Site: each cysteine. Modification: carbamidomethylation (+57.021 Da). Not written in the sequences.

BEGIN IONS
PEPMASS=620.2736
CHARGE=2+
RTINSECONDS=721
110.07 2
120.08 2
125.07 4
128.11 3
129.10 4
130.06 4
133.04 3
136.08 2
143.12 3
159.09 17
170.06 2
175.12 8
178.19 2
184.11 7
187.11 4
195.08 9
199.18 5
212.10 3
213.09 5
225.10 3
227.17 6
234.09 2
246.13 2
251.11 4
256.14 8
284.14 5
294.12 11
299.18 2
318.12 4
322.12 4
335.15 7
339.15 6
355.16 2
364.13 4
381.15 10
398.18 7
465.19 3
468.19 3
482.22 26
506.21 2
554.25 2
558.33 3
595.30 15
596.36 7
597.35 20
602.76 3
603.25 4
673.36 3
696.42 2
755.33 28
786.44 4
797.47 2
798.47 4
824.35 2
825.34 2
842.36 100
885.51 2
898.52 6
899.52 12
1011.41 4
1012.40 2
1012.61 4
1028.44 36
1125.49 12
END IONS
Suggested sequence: NPWSCIFCR
Reliability: 0.99
Modified residues: only the fixed ones
Elemental formula: C54H78N16O14S2
Precursor error: +0.1 ppm
Explained intensity: 66%
Cleavages seen: 8 of 8
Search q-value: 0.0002
Observed mass: 1238.533 Da
Order taken from the database: none
What each peak is:
immonium F: 120.08
immonium C(cam): 133.04
immonium W: 159.09
y1: 175.12
a2: 184.11
b2-NH3: 195.08
b2: 212.10
int. PW-CO: 256.14
int. PW: 284.14
y2-NH3: 318.12
y2: 335.15
b3-NH3: 381.15
b3: 398.18
y3-NH3: 465.19
b4-NH3: 468.19
y3: 482.22
y7-NH3++: 506.21
y8-H2O++: 554.25
y4: 595.30
y5: 755.33
y6-H2O: 824.35
y6: 842.36
y7-NH3: 1011.41
y7: 1028.44
y8: 1125.49

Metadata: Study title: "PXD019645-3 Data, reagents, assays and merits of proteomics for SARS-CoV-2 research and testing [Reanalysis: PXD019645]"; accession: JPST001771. The proteins were cleaved with trypsin. MS instrument: Orbitrap Fusion Lumos.